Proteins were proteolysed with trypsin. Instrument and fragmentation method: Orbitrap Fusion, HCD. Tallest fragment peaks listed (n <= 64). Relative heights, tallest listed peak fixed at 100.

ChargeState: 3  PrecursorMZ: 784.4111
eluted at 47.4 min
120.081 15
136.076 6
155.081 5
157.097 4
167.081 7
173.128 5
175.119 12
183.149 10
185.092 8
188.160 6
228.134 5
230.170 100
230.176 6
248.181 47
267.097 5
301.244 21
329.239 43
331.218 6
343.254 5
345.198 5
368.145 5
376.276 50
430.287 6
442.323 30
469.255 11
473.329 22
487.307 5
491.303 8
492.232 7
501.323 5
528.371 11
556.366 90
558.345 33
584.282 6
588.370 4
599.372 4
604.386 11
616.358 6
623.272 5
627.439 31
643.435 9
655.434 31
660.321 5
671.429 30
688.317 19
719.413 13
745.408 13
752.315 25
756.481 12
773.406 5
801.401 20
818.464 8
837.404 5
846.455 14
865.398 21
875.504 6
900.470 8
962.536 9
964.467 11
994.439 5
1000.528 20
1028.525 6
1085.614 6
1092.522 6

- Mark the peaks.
  y1	376.276
y2	491.303
y3	604.386
y4	719.413
y6	875.504
y7	962.536
b1	345.198
b2	492.232
b3	623.272
b4	752.315
b5	865.398
b6	964.467
b7	1092.522
b4-CH4SO	688.317
b5-CH4SO	801.401
b6-CH4SO	900.470
b7-CH4SO	1028.525
a5	837.404
whole tag	230.170

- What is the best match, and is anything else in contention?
  [TMT6plex]-DM[Oxidation]MELVQPSISGVDLDK[TMT6plex] [highly likely]; else [TMT6plex]-DMM[Oxidation]ELVQPSISGVDLDK[TMT6plex] [less likely]
These differ only in where the modification sits.

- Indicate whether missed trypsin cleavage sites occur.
  It has none.